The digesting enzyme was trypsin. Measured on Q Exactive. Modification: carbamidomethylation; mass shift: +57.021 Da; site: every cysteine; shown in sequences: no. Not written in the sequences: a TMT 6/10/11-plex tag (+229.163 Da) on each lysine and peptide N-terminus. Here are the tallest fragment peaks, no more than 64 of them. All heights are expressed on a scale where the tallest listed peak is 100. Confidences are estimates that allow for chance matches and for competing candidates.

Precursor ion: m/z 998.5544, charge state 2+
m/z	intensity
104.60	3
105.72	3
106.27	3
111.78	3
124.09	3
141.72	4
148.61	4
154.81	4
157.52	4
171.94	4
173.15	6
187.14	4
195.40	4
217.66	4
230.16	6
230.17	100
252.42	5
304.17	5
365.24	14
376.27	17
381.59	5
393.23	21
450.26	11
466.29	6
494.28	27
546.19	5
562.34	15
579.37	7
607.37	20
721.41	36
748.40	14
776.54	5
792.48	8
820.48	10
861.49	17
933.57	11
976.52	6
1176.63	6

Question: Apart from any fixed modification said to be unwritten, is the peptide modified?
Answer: None.

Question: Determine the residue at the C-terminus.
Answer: Lysine [K].

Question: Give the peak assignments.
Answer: 230.17 tag ion | 365.24 a1 | 376.27 y1 | 393.23 b1 | 466.29 a2 | 494.28 b2 | 562.34 y3 | 579.37 a3 | 607.37 b3 | 721.41 b4 | 748.40 y5 | 792.48 a5 | 820.48 b5 | 861.49 y6 | 933.57 b6 | 976.52 y7 | 1176.63 y9

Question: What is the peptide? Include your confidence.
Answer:
1. YTLNVLSDLGEGEK (confidence 99%)

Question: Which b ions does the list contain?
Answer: b1, b2, b3, b4, b5 and b6.

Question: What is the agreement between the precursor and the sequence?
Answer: The calculated m/z comes out at 998.5538, for an error of +0.6 ppm.

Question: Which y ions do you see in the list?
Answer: y1, y3, y5, y6, y7 and y9.

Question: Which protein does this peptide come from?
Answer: Plastin-1 (PLS1, Q14651), residues 503 to 516.